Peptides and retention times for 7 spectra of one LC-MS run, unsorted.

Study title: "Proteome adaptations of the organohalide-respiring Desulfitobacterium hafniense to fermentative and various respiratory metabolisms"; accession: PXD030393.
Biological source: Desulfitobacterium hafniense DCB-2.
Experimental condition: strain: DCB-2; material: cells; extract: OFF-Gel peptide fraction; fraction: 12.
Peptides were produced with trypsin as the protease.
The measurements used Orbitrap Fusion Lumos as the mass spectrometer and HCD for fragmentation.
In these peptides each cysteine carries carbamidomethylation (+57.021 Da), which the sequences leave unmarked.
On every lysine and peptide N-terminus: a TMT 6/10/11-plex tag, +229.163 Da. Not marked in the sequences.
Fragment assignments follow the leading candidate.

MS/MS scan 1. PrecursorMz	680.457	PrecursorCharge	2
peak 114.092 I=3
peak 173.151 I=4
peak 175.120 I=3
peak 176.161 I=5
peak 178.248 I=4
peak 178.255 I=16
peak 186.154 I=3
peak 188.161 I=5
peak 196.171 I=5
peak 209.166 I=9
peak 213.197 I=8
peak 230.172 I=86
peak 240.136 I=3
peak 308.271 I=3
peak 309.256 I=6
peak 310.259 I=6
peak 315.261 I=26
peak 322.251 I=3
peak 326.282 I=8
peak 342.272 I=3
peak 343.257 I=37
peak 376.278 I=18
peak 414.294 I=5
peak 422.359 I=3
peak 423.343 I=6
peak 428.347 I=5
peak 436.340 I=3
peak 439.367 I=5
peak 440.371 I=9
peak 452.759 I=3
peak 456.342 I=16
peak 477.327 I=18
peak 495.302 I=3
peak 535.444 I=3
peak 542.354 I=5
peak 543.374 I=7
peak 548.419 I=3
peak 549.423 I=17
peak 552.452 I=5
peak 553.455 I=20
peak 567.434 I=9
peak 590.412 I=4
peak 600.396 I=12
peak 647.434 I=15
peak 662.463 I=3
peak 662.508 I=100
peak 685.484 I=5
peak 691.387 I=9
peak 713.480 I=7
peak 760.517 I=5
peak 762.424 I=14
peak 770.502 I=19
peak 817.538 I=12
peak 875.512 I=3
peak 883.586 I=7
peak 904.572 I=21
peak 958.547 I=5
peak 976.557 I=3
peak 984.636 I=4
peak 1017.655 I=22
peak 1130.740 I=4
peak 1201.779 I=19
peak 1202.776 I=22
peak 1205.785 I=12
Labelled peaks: 230.172: intact tag, 315.261: a1, 343.257: b1, 376.278: y1, 428.347: a2, 456.342: b2, 477.327: y2, 543.374: b3, 590.412: y3, 600.396: b4, 647.434: y4, 685.484: a5, 713.480: b5, 760.517: y5, 770.502: b6, 817.538: y6, 883.586: b7, 904.572: y7, 984.636: b8, 1017.655: y8
Putative IDs: {"ILSGLGLTK": "confident, 99%"}
tR = 104.8 min

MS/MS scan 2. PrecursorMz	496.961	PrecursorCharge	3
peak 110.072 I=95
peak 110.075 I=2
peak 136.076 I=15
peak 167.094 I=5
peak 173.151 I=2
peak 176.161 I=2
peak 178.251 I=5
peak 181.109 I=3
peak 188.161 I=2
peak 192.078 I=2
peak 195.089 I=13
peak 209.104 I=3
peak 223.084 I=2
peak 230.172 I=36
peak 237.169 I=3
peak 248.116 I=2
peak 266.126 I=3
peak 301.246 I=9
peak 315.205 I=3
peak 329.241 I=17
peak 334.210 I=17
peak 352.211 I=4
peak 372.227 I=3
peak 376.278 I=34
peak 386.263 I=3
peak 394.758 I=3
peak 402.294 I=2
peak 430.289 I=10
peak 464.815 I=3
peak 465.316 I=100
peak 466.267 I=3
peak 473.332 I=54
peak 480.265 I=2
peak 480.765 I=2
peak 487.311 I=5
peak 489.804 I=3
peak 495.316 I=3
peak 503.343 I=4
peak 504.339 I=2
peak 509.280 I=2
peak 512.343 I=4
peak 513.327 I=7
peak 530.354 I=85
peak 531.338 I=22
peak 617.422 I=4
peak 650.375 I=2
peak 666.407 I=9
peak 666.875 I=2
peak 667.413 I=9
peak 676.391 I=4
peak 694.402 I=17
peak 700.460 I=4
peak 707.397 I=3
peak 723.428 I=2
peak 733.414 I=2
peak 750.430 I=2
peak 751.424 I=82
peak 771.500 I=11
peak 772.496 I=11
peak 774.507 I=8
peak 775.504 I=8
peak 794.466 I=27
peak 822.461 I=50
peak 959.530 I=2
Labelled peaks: 110.072: imm. H, 136.076: imm. Y, 167.094: internal HG-CO, 181.109: internal AH-CO, 195.089: internal HG, 209.104: internal AH, 230.172: intact tag, 237.169: y2^2, 266.126: internal GAH, 301.246: a1, 329.241: b1, 334.210: y4^2, 376.278: y1, 402.294: a2, 430.289: b2, 473.332: y2, 480.265: b7^2, 480.765: b7^2 iso1, 503.343: a3, 512.343: y3-H2O, 513.327: b3-H2O, 530.354: y3, 531.338: b3, 666.407: a4, 667.413: y4, 676.391: b4-H2O, 694.402: b4, 723.428: a5, 733.414: b5-H2O, 751.424: b5, 794.466: a6, 822.461: b6, 959.530: b7
Putative IDs: {"VTTYGAHGPK": "confident, 99%"}
tR = 57.3 min

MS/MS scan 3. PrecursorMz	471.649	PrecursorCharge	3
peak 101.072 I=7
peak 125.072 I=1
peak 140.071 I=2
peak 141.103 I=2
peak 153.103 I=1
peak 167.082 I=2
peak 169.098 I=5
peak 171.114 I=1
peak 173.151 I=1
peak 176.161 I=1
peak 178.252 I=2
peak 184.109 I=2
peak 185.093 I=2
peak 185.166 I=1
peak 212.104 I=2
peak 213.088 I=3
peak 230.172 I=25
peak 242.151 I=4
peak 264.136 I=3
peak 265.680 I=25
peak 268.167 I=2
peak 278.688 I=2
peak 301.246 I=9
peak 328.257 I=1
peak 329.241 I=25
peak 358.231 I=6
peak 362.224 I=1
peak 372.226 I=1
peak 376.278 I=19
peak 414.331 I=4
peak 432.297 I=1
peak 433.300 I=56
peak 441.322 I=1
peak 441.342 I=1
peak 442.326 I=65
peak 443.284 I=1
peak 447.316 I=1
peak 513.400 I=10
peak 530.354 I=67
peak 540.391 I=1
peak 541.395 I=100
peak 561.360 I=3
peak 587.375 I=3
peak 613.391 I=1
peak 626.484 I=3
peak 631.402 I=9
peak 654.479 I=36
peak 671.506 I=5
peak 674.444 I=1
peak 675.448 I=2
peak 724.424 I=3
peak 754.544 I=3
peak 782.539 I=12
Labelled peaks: 101.072: imm. Q, 230.172: intact tag, 242.151: internal LQ, 265.680: y3^2, 301.246: a1, 329.241: b1, 376.278: y1, 414.331: a2, 433.300: y2, 442.326: b2, 513.400: a3, 530.354: y3, 541.395: b3, 613.391: y4-H2O, 626.484: a4, 631.402: y4, 654.479: b4, 754.544: a5, 782.539: b5
Putative IDs: {"VLVLQTPGK": "confident, 99%"}
tR = 90.7 min

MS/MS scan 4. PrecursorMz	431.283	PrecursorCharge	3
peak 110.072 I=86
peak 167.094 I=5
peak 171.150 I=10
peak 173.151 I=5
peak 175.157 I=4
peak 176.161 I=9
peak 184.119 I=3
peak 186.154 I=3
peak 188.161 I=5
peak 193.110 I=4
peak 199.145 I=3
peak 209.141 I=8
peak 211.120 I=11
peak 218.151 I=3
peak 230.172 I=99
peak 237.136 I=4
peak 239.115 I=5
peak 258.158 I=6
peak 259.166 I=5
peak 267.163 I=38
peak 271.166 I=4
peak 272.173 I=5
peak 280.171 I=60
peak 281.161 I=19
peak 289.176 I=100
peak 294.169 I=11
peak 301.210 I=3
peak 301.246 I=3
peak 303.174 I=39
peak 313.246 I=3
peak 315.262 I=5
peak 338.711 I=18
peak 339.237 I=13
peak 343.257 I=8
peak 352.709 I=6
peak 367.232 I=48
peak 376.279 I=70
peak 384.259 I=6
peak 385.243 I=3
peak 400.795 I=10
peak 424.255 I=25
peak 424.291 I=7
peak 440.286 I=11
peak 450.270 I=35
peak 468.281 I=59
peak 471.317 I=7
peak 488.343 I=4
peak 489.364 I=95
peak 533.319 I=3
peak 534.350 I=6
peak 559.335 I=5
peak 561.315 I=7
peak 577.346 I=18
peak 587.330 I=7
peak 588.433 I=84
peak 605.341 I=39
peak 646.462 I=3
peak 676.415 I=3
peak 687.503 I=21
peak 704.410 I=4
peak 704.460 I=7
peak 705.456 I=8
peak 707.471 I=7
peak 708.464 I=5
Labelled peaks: 110.072: imm. H, 171.150: internal VV-CO, 184.119: b1^2, 199.145: internal VV, 209.141: internal HV-CO, 211.120: internal TH-CO, 230.172: intact tag, 237.136: internal HV, 239.115: internal TH, 294.169: b3-H2O^2, 303.174: b3^2, 339.237: a1, 352.709: b4^2, 367.232: b1, 376.279: y1, 440.286: a2, 450.270: b2-H2O, 468.281: b2, 489.364: y2, 577.346: a3, 587.330: b3-H2O, 588.433: y3, 605.341: b3, 676.415: a4, 687.503: y4, 704.410: b4
Putative IDs: {"HTHVVLK": "confident, 99%"}
tR = 52.2 min

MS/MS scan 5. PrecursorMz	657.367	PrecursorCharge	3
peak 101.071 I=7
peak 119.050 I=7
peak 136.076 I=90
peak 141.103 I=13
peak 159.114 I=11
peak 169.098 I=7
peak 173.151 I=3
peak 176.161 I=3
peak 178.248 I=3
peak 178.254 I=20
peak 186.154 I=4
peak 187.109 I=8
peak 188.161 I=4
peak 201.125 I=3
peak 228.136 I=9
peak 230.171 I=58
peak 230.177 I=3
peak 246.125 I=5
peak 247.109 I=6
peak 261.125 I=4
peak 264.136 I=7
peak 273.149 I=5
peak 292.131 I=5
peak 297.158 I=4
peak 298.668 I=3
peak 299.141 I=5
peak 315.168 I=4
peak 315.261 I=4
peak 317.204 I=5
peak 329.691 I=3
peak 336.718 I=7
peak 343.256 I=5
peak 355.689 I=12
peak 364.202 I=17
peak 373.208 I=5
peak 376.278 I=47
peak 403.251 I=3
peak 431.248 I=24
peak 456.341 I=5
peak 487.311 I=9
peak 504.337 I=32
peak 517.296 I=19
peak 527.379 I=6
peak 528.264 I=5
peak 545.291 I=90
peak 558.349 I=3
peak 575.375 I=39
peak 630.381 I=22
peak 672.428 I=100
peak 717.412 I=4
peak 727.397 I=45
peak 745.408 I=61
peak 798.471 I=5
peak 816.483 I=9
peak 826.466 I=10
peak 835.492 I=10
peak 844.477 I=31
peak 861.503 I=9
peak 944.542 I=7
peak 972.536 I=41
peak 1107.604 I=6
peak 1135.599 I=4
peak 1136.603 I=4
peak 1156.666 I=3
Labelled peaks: 101.071: imm. Q, 136.076: imm. Y, 141.103: internal PA-CO, 159.114: internal SV-CO, 169.098: internal PA, 187.109: internal SV, 201.125: internal IS, 228.136: internal NI, 230.171: intact tag, 261.125: internal YP, 264.136: internal QY-CO, 292.131: internal QY, 297.158: internal PAQ, 315.168: internal NIS, 317.204: b1, 336.718: y4^2, 376.278: y1, 403.251: a2, 431.248: b2, 487.311: y2-NH3, 504.337: y2, 517.296: a3, 528.264: b3-NH3, 545.291: b3, 558.349: y3-NH3, 575.375: y3, 672.428: y4, 717.412: a5, 727.397: b5-H2O, 745.408: b5, 816.483: a6, 826.466: b6-H2O, 835.492: y5, 844.477: b6, 944.542: a7, 972.536: b7, 1107.604: a8, 1135.599: b8, 1136.603: b8 iso1
Putative IDs: {"SNNISVQYYPAQK": "confident, 99%"}
tR = 76.5 min

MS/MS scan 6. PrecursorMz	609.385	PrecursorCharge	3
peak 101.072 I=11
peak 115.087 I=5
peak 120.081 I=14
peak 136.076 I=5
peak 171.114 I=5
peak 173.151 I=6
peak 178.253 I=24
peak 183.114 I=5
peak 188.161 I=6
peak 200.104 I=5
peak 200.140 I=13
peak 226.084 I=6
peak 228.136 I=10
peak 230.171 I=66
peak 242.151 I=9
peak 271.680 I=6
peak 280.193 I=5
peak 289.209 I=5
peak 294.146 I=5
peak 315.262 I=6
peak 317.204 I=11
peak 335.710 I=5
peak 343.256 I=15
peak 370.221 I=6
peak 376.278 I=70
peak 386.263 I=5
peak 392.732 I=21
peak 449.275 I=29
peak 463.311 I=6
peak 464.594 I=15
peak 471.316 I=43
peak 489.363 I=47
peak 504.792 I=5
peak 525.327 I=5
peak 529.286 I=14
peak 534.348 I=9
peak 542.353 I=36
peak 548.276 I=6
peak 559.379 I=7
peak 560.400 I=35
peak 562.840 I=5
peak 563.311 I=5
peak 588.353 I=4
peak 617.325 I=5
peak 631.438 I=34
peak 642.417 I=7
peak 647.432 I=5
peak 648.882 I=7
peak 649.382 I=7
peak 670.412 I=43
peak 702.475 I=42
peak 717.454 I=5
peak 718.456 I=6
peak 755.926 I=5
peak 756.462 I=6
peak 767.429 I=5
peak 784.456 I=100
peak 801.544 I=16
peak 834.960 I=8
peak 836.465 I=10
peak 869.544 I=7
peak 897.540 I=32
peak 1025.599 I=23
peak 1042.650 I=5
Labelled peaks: 101.072: imm. Q, 171.114: internal VA, 200.104: internal QA, 200.140: internal NL-CO, 228.136: internal NL, 230.171: intact tag, 242.151: internal LQ, 315.262: a1, 343.256: b1, 376.278: y1, 471.316: b2, 489.363: y2, 525.327: b3-NH3, 542.353: b3, 560.400: y3, 631.438: y4, 642.417: a4, 670.412: b4, 702.475: y5, 756.462: a5, 767.429: b5-NH3, 784.456: b5, 801.544: y6, 869.544: a6, 897.540: b6, 1025.599: b7
Putative IDs: {"LQAQNLQVAAAIK": "confident, 99%"}
tR = 92.2 min

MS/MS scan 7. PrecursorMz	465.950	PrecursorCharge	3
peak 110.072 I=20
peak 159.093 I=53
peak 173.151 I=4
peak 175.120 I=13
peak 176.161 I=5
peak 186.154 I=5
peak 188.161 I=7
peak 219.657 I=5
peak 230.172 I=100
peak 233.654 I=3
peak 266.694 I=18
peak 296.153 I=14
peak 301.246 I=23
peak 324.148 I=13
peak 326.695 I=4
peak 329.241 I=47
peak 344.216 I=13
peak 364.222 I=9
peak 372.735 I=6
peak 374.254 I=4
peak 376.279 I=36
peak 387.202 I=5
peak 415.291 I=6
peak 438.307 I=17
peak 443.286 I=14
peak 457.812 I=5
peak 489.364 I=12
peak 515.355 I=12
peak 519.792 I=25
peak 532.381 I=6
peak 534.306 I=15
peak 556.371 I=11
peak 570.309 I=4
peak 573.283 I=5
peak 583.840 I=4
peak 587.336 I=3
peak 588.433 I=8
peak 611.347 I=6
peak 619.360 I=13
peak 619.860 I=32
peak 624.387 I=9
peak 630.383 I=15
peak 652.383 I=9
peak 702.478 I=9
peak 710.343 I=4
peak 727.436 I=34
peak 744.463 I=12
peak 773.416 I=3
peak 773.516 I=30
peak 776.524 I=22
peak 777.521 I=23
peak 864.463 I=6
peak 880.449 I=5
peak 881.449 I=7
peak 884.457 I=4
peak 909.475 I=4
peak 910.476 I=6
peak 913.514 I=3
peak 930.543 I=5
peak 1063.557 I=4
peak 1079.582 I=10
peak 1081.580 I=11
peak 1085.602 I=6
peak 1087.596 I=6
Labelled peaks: 110.072: imm. H, 159.093: imm. W, 230.172: intact tag, 233.654: b2^2, 266.694: y2^2, 296.153: internal HW-CO, 301.246: a1, 324.148: internal HW, 326.695: b3^2, 329.241: b1, 364.222: y4-NH3^2, 372.735: y4^2, 376.279: y1, 438.307: a2, 515.355: y2-NH3, 532.381: y2, 534.306: y6^2, 624.387: a3, 630.383: y3-NH3, 652.383: b3, 727.436: y4-NH3, 744.463: y4, 864.463: b5, 913.514: y5-NH3, 930.543: y5
Putative IDs: {"VHWPDRK": "fairly confident, 95%"}
tR = 61.0 min